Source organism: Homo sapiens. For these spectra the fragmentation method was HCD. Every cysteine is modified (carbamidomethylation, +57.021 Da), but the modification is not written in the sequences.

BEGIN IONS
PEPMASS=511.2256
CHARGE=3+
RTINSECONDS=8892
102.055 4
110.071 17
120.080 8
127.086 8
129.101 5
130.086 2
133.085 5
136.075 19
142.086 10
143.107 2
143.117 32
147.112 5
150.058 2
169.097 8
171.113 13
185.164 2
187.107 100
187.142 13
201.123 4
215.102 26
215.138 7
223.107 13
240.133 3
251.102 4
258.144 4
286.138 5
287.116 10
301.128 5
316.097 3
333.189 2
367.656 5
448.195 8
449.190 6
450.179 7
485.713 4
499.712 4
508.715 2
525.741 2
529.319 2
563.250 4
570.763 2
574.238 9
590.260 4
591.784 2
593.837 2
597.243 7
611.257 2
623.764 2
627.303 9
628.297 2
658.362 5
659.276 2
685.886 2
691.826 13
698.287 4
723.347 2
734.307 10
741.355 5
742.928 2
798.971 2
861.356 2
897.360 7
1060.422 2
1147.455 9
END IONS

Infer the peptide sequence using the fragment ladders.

Precursor (3+) at m/z 511.2256: neutral mass 1530.655 Da.

y-ion ladder, read starting at the C-terminus, from H2O plus a proton (19.018):
y1 150.058: +131.040 = M
y2 287.116: +137.058 = H
y3 450.179: +163.063 = Y
y4 597.243: +147.064 = F
y5 734.307: +137.064 = H
y6 897.360: +163.053 = Y
y7 1060.422: +163.062 = Y
y8 1147.455: +87.033 = S
Step from the final y ion to the whole peptide (MH+): 384.21 = a gap, not read here

Reading from the N-terminal end, the b series starts at a proton (1.007):
b2 215.102: +214.095 = a gap, perhaps D + V
b3 286.138: +71.036 = A

Across the two ladders, b 286.138 to the complement of y 1147.455: 99.08 = V

Reading, N- to C-terminus: {214.095}AVSYYHFYHM (unresolved stretches are given as masses).

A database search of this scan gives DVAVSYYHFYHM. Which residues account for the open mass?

214.095 Da is DV, whose residues add up to 214.095.
Its calculated mass is 1530.660 Da, and the precursor gives 1530.655.

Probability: 0.99
Explained peaks:
150.06 y1 +M
287.12 y2 +H
450.18 y3 +Y
597.24 y4 +F
734.31 y5 +H
367.66 y5^2
897.36 y6 +Y
449.19 y6^2
1060.42 y7 +Y
1147.46 y8 +S
574.24 y8^2
623.76 y9^2 +V
659.28 y10^2 +A
215.10 b2 +DV
286.14 b3 +A
187.11 a2
258.14 a3
143.12 int VA-CO
171.11 int VA
223.11 int SY-CO
251.10 int SY
301.13 int YH
448.20 int YHF
611.26 int YYHF
110.07 imm. H
120.08 imm. F
136.08 imm. Y